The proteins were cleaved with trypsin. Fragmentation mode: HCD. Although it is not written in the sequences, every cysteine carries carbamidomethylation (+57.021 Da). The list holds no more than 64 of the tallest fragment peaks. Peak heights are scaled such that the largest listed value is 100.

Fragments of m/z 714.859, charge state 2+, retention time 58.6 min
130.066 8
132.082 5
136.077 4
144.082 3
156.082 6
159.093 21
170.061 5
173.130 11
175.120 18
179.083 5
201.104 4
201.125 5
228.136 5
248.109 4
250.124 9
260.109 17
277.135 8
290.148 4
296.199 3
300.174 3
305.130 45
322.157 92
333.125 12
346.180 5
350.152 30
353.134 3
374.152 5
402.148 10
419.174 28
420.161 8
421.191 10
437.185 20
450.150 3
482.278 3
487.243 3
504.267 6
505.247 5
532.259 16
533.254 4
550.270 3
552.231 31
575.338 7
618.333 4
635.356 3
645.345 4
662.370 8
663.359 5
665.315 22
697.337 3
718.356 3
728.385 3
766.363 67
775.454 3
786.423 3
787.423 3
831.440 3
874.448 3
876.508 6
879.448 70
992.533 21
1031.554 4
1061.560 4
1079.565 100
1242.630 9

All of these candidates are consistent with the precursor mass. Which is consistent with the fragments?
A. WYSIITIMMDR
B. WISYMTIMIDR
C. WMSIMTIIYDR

A fits best. In terms of matched b and y ions, the counts are 14 for A, 6 for B and 3 for C.

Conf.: very high, 99%
Peak identities: 136.077 [immonium Y] | 159.093 [immonium W] | 173.130 [int. SI-CO] | 175.120 [y1] | 201.125 [int. SI] | 290.148 [y2] | 322.157 [a2] | 346.180 [int. TIM] | 350.152 [b2] | 419.174 [b3-H2O] | 421.191 [y3] | 437.185 [b3] | 532.259 [b4-H2O] | 550.270 [b4] | 552.231 [y4] | 635.356 [a5] | 645.345 [b5-H2O] | 663.359 [b5] | 665.315 [y5] | 766.363 [y6] | 879.448 [y7] | 992.533 [y8] | 1061.560 [y9-H2O] | 1079.565 [y9] | 1242.630 [y10]